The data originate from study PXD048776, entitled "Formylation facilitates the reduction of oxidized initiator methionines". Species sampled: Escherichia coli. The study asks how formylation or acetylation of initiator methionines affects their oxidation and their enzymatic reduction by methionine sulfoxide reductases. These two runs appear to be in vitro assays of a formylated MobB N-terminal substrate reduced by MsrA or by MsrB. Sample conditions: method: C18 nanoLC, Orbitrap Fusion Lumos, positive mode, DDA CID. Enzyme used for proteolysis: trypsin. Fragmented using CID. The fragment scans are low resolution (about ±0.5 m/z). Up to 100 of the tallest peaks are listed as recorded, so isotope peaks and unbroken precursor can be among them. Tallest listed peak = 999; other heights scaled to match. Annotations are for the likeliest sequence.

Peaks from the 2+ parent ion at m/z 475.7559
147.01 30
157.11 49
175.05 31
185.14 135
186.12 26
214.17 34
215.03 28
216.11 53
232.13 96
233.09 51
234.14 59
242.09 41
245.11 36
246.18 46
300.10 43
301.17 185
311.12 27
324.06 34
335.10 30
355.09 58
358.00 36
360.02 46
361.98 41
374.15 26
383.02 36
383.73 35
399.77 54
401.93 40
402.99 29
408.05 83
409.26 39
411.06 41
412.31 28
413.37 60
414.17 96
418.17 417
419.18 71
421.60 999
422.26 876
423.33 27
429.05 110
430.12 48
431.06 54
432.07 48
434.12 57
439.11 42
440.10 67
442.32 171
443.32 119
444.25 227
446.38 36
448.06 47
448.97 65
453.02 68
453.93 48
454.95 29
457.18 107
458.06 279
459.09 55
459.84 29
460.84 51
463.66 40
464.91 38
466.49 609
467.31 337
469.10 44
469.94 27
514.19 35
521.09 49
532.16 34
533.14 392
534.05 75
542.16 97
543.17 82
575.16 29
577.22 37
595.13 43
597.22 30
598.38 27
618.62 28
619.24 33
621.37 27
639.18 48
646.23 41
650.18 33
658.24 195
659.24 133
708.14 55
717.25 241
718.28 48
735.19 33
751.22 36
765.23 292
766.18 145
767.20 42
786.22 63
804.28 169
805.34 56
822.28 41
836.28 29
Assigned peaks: y1 = 147.01, y2 = 234.14, b5 = 646.23, b6 = 717.25, b7 = 804.28, y4 or b3 = 418.17, y5 or b4 = 533.14, precursor-H2O++ = 466.49, b6 M+1 = 718.28, b7 M+1 = 805.34
Match: RNFDLASK
Probability: 85%
Alternative assignments: -
Modified residues: none
Formula: C41H67N13O13
Mass error: -0.9 ppm
Cleavages seen: 3 of 7
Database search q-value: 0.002
Source protein: Uncharacterized protein YcbJ (ycbJ, P0AB04)
Species: Escherichia coli
Observed mass: 949.497 Da